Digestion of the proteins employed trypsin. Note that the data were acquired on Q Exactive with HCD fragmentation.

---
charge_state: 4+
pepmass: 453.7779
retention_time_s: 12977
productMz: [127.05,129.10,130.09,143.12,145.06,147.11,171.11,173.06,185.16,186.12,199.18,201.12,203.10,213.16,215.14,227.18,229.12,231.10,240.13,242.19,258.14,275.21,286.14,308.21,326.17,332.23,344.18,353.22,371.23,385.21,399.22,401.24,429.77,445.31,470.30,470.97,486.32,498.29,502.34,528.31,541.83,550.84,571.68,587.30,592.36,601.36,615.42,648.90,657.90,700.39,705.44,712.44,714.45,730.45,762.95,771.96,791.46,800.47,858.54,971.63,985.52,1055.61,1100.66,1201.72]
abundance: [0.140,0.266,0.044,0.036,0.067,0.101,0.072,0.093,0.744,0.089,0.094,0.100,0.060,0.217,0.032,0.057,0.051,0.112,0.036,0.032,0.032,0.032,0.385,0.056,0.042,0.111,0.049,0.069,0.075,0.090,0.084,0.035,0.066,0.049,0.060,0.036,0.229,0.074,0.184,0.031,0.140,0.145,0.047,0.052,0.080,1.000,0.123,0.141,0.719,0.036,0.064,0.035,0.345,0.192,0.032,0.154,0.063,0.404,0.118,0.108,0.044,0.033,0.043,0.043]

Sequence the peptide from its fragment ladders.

The 4+ precursor ion, m/z 453.7779, has neutral mass 1811.082 Da.

For the y series, read from the C-terminus and start from water plus a proton (19.018):
y1 147.11: +128.09 = K
y2 275.21: +128.10 = K
y3 332.23: +57.02 = G
y4 445.31: +113.08 = L/I
y5 502.34: +57.03 = G
y6 615.42: +113.08 = L/I
y7 730.45: +115.03 = D
y8 858.54: +128.09 = K
y9 971.63: +113.09 = L/I
y10 1100.66: +129.03 = E
y11 1201.72: +101.06 = T
From the last y ion to the intact peptide (MH+): 610.37 = unidentified residues

b fragments, read from the N-terminus, starting with one proton (1.007):
b2 213.16: +212.15 = a gap that fits L/I + V (order open)
b4 385.21: +172.05 = a gap that fits D + G (order open)
b5 498.29: +113.08 = L/I

b 498.29 plus y 1201.72 differs from the neutral mass plus two protons by 113.09 = L/I

Result: (212.15 Da)(172.05 Da)LLTELKDLGLGKK, incomplete where a mass is shown. L = Leu or Ile.

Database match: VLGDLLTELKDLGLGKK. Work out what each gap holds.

VL weighs 212.152, for the gap of 212.15.
GD weighs 172.048, for the gap of 172.05.
Whole peptide: calculated 1811.077 Da, measured 1811.082.

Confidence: very strong, 99%
Identified fragments: 129.10 (y1-H2O); 130.09 (y1-NH3); 143.12 (int LG-CO); 145.06 (int GD-CO); 147.11 (y1); 171.11 (int LG); 173.06 (int GD); 185.16 (a2); 186.12 (int GK); 199.18 (int LL-CO); 201.12 (int DL-CO); 203.10 (int TE-CO); 213.16 (b2); 215.14 (int LT); 227.18 (int LL); 229.12 (int DL); 231.10 (int TE); 242.19 (a3); 275.21 (y2); 286.14 (int LGD); 308.21 (y6²⁺); 326.17 (int LTE-H2O); 332.23 (y3); 344.18 (int LTE); 353.22 (int ELK-H2O); 371.23 (int ELK); 385.21 (b4); 399.22 (int LGDL); 401.24 (y11³⁺); 429.77 (y8²⁺); 445.31 (y4); 470.30 (a5); 486.32 (y9²⁺); 498.29 (b5); 502.34 (y5); 550.84 (y10²⁺); 571.68 (y16³⁺); 592.36 (y11-H2O²⁺); 601.36 (y11²⁺); 615.42 (y6); 648.90 (y12-H2O²⁺); 657.90 (y12²⁺); 705.44 (y13-H2O²⁺); 714.45 (y13²⁺); 730.45 (y7); 762.95 (y14-H2O²⁺); 771.96 (y14²⁺); 791.46 (y15-H2O²⁺); 800.47 (y15²⁺); 858.54 (y8); 971.63 (y9); 1100.66 (y10); 1201.72 (y11)